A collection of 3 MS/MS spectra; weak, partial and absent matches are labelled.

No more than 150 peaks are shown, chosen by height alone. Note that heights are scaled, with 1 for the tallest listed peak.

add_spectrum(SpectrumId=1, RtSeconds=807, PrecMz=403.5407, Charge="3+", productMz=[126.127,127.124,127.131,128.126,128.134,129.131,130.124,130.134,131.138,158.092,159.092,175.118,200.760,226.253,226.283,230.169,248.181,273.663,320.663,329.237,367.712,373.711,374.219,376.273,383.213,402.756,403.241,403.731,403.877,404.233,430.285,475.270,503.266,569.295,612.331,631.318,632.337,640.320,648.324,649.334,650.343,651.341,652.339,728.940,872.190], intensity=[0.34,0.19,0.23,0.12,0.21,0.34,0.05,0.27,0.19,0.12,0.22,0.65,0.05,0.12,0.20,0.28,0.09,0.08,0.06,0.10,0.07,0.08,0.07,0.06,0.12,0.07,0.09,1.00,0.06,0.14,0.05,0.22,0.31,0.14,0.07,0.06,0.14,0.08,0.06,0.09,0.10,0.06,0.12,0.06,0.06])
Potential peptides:
#1 [+229.1629]-SGEHWAHR | 70%
Neutral mass: 1207.600 Da
What each peak is:
ion	m/z
reporter	126.127
reporter	127.124
reporter	127.131
reporter	128.126
reporter	128.134
reporter	129.131
reporter	130.134
reporter	131.138
y(1)-NH3	158.092
imm(W)	159.092
y(1)	175.118
intact tag	230.169
b(4)++	320.663
b(2)	374.219
y(3)	383.213
a(3)	475.270
b(3)	503.266
y(4)	569.295
a(4)	612.331
b(4)	640.320

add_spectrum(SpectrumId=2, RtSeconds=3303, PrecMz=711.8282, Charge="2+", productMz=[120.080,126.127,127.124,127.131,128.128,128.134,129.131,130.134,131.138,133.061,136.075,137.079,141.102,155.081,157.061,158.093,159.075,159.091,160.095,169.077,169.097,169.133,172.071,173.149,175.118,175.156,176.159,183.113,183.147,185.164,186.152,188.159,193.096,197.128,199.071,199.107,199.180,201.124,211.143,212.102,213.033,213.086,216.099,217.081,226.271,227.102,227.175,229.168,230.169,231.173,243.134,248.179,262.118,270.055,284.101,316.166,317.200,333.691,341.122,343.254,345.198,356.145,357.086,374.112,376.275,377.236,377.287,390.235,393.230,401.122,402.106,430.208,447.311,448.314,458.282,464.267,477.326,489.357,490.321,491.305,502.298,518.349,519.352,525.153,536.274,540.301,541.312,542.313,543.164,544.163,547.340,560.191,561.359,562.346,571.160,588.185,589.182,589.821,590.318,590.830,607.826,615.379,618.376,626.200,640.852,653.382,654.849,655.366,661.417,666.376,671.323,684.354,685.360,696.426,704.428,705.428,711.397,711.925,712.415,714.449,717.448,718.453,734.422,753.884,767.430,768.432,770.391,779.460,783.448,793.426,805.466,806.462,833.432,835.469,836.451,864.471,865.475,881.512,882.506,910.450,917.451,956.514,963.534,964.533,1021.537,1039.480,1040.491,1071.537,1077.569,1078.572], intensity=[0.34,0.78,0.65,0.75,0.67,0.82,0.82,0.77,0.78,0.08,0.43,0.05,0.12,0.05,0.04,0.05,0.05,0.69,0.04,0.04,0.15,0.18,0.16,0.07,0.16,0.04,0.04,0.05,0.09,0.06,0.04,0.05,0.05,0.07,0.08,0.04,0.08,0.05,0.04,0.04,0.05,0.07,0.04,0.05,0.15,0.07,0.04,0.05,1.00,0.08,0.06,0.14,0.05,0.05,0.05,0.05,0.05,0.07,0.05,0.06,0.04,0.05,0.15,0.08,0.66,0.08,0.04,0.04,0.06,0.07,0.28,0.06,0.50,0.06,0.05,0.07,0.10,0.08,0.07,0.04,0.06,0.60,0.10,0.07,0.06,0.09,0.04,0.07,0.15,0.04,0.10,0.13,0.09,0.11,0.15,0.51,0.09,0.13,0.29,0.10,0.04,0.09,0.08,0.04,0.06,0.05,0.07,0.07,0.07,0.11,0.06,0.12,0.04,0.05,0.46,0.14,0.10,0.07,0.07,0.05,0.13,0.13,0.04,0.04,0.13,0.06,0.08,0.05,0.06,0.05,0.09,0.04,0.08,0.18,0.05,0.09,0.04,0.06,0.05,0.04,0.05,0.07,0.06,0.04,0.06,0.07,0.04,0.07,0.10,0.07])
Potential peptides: no peptide assigned
Neutral mass: 1421.642 Da

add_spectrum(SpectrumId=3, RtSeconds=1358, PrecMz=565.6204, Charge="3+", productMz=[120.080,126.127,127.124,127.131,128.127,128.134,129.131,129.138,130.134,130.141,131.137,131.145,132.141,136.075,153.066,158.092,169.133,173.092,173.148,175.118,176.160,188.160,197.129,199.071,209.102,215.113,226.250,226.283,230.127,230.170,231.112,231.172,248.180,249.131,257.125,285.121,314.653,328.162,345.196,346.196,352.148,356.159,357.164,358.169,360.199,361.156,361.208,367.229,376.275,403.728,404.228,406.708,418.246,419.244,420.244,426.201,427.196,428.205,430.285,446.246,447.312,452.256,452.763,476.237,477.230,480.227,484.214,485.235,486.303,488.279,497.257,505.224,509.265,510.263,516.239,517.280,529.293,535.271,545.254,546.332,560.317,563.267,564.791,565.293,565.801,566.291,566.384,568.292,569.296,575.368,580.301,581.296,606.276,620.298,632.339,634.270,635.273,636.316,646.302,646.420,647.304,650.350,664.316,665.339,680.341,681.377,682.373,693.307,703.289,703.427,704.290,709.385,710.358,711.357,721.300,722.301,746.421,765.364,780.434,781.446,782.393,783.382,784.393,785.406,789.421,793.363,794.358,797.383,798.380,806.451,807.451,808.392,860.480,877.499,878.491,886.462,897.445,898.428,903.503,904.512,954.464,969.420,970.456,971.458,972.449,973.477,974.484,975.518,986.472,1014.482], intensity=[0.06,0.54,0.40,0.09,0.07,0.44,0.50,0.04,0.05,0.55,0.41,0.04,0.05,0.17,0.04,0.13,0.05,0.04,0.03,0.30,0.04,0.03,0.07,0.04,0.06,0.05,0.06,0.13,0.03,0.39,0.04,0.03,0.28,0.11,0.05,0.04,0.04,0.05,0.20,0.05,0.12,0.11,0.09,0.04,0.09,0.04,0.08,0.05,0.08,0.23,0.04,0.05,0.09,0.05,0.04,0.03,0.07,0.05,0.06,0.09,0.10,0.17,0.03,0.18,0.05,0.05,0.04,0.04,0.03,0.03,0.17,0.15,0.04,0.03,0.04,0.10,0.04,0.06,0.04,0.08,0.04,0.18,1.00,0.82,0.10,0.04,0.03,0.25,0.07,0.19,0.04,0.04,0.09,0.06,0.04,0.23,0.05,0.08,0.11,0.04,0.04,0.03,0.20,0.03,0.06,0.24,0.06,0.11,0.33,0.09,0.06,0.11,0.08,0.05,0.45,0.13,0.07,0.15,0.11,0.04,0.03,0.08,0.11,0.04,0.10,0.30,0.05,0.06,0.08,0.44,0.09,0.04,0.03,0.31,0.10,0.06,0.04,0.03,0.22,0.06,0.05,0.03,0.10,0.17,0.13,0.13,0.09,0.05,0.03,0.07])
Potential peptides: not identified
Neutral mass: 1693.839 Da

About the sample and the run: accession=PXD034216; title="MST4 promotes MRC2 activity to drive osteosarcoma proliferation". The analysed material came from Homo sapiens. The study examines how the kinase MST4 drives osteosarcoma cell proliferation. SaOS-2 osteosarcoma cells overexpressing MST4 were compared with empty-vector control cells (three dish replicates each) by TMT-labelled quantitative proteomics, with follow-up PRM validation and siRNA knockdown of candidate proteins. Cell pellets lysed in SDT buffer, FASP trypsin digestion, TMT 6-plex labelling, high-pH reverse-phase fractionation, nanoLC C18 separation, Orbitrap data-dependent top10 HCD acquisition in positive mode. Experimental condition: strain: SaOS-2; material: osteosarcoma cells; tmt mix: MST4 overexpression and empty vector control, three replicates each. The peptides come from proteins digested with trypsin. Acquired on Orbitrap Fusion with HCD.